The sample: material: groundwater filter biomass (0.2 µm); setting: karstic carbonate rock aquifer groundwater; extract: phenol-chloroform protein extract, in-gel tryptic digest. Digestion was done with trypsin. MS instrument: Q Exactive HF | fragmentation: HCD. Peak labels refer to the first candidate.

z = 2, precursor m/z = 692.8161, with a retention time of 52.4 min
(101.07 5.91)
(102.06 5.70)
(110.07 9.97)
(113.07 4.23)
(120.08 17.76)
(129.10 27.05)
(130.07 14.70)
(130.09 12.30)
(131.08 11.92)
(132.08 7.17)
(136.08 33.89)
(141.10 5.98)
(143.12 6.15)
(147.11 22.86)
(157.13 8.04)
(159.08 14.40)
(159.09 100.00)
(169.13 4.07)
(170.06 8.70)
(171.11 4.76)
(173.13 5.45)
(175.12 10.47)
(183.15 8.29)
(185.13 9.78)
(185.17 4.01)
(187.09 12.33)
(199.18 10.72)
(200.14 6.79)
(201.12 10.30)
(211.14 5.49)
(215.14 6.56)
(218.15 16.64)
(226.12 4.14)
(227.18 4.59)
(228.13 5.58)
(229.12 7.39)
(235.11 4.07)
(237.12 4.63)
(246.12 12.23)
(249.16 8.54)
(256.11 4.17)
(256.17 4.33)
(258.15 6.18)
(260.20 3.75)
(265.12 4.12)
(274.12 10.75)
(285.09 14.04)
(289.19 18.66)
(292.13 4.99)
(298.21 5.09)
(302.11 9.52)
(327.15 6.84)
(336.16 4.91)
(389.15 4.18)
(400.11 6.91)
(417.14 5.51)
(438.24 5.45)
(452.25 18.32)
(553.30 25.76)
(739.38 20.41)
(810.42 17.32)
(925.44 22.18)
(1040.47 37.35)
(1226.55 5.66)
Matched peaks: 147.11 -> y1, 218.15 -> y2, 289.19 -> y3, 452.25 -> y4, 553.30 -> y5, 739.38 -> y6, 810.42 -> y7, 925.44 -> y8, 1040.47 -> y9, 1226.55 -> y10, 159.08 -> b2, 129.10 -> y1-H2O, 130.09 -> y1-NH3, 200.14 -> y2-H2O, 201.12 -> y2-NH3, 327.15 -> b3-H2O, 131.08 -> a2, 235.11 -> internal YA, 237.12 -> internal TY-CO, 246.12 -> internal SW-CO, 256.11 -> internal SW-H2O, 265.12 -> internal TY, 274.12 -> internal SW, 302.11 -> internal WD, 336.16 -> internal TYA, 389.15 -> internal SWD, 417.14 -> internal WDD, 136.08 -> Imm-Y, 159.09 -> Imm-W
Putative peptide: ASWDDAWTYAAK (very strong, 99%)
Modifications: none
Monoisotopic mass: 1383.6095 Da
Mass error: +5.9 ppm
Backbone bonds with an ion: 10 of 11
Precursor neutral mass: 1383.618 Da
Stretches of unproven order: A1-S2